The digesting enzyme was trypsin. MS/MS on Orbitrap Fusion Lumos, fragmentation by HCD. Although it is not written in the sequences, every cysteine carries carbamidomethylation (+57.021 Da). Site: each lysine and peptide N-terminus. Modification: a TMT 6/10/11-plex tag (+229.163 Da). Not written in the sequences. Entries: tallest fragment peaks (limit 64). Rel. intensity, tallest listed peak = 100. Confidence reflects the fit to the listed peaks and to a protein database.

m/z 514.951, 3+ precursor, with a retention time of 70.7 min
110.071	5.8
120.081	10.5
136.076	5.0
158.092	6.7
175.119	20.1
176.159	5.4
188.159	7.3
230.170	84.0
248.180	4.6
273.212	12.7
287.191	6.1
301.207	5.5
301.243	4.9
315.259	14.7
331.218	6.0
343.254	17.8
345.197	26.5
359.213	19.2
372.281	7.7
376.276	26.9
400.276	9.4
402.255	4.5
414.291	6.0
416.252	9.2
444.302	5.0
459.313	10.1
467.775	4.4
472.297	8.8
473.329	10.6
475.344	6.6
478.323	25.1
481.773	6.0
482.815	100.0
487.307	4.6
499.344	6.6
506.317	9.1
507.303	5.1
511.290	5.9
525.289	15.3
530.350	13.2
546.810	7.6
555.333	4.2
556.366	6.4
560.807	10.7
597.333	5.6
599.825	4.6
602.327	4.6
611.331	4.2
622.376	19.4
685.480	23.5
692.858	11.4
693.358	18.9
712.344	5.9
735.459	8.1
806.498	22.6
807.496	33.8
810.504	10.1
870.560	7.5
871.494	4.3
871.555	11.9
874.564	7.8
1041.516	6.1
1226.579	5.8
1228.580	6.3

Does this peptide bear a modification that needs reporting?
Modifications to report: none.

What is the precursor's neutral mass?
1541.831 Da, i.e. (m/z − 1.00728) × 3.

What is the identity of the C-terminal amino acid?
R, that is, arginine.

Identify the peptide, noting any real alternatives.
  DKEMSATFR (prob. 0.99)

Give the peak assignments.
120.08  F immonium
158.09  y1-17
175.12  y1
230.17  intact tag
345.20  b1
416.25  b3(2+)
481.77  b4(2+)
525.29  b5(2+)
560.81  b6(2+)
599.83  y8(2+)
602.33  b7-18(2+)
611.33  b7(2+)
712.34  y6